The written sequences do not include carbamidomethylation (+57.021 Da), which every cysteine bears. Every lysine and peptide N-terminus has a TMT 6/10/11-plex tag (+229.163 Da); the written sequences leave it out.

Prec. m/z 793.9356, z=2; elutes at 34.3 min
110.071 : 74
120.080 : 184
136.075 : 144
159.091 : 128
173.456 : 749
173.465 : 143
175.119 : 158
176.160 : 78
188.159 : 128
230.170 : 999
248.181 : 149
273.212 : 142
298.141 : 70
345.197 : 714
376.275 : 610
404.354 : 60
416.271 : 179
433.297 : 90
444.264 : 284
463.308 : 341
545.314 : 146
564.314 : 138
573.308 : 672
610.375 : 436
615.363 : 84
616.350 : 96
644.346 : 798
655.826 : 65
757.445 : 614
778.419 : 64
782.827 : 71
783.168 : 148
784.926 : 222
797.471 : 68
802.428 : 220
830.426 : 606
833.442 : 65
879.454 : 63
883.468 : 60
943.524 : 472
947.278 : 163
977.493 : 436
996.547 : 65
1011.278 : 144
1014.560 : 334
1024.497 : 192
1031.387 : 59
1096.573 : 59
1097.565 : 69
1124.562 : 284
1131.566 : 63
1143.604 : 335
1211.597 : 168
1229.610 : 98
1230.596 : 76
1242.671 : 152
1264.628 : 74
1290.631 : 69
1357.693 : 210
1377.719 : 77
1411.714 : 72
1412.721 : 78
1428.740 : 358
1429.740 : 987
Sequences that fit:
- DVEAWFFSK (99%)
Monoisotopic mass: 1585.8546 Da; Precursor error: +1.3 ppm; Share of listed intensity explained: 63%; Cleavages seen: 8 of 8; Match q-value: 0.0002; Protein's organism: Homo sapiens; Precursor neutral mass: 1585.857 Da
Annotated peaks: {"y1": 376.275, "y2": 463.308, "y3": 610.375, "y4": 757.445, "y5": 943.524, "y6": 1014.560, "y7": 1143.604, "y8": 1242.671, "b1": 345.197, "b2": 444.264, "b3": 573.308, "b4": 644.346, "b5": 830.426, "b6": 977.493, "b7": 1124.562, "b8": 1211.597, "y6-18": 996.547, "a2": 416.271, "a3": 545.314, "a4": 616.350, "a5": 802.428, "a7": 1096.573, "parent-18^2+": 784.926, "imm F": 120.080, "imm W": 159.091, "intact tag": 230.170}

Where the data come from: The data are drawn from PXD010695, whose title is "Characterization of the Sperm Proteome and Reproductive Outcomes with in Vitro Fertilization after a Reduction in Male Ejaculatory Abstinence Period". Taxon: Homo sapiens. Experimental condition: material: sperm from semen; clinical group: normal. Digested with trypsin. Which instrument and fragmentation? Orbitrap Fusion and HCD.